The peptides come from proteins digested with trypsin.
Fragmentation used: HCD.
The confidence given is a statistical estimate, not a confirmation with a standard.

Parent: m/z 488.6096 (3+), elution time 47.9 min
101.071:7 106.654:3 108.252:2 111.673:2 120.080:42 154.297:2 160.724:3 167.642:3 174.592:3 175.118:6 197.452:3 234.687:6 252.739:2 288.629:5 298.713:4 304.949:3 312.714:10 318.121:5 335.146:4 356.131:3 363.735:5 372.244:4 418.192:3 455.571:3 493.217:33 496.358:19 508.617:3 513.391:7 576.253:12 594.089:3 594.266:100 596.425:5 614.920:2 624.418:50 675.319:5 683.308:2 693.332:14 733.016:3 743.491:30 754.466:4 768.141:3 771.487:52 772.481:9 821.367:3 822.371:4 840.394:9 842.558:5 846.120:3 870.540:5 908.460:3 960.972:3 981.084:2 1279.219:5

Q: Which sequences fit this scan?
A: IRLLQFVTGTC[+57.0215]R
Reliability: 99%

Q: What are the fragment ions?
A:
m/z 101.071: Q immonium
m/z 120.080: F immonium
m/z 175.118: y_1+
m/z 288.629: y_5-H2O++
m/z 312.714: b_5++
m/z 318.121: y_2-NH3+
m/z 335.146: y_2+
m/z 418.192: y_3-H2O+
m/z 493.217: y_4+
m/z 496.358: b_4+
m/z 576.253: y_5-H2O+
m/z 594.266: y_5+
m/z 596.425: a_5+
m/z 624.418: b_5+
m/z 675.319: y_6-H2O+
m/z 693.332: y_6+
m/z 743.491: a_6+
m/z 754.466: b_6-NH3+
m/z 771.487: b_6+
m/z 840.394: y_7+
m/z 842.558: a_7+
m/z 870.540: b_7+

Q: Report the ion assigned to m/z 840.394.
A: m/z 840.394 corresponds to y_7+, i.e. the last 7 residues (FVTGTCR), charge 1+.

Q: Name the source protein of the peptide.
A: NEDD4-like E3 ubiquitin-protein ligase WWP2 (WWP2, O00308), residues 792 to 803.

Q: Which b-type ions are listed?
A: b4, b5, b6 and b7.

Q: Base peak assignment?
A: Assignment for m/z 594.266: y_5+, i.e. the last 5 residues (TGTCR), charge 1+.